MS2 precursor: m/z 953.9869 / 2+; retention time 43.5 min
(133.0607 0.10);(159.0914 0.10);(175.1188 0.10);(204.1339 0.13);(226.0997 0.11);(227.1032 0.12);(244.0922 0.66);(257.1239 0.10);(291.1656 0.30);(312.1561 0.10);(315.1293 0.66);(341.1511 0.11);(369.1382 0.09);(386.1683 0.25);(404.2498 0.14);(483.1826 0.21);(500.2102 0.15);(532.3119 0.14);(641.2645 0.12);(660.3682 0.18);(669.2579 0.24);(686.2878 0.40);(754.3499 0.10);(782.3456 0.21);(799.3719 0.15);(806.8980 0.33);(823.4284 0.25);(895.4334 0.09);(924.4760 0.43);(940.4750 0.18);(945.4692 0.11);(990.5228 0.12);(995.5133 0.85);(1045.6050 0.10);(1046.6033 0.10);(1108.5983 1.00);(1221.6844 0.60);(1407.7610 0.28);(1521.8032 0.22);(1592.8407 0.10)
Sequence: DQAANWIIATYQQLSGK, probability 99%
PTMs: none
Molecular formula: C85H131N23O27
Theoretical neutral mass: 1905.9585 Da
Error: +0.4 ppm
Intensity explained: 83%
Bond coverage: 14 of 16
Protein match: Mannosyl-3-phosphoglycerate phosphatase (yedP, Q8XB99)
Residues: 189-205
Species: Escherichia coli
Precursor neutral mass: 1905.959 Da
Order taken from the database: D1-Q2, G16-K17
Interpreted peaks: 204.1339: y2, 291.1656: y3, 404.2498: y4, 532.3119: y5, 660.3682: y6, 823.4284: y7, 924.4760: y8, 995.5133: y9, 1108.5983: y10, 1221.6844: y11, 1407.7610: y12, 1521.8032: y13, 1592.8407: y14, 244.0922: b2, 315.1293: b3, 386.1683: b4, 500.2102: b5, 686.2878: b6, 799.3719: b7, 369.1382: b4-17, 483.1826: b5-17, 669.2579: b6-17, 782.3456: b7-17, 895.4334: b8-17, 945.4692: prec-17(2+), 257.1239: internal QQ, 159.0914: imm. W

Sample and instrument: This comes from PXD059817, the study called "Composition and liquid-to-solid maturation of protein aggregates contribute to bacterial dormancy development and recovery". Material from Escherichia coli was analysed. Experimental condition: material: cells; extract: insoluble protein aggregates (detergent-washed pellet). The proteins were cleaved with trypsin. Data acquired on Q Exactive HF.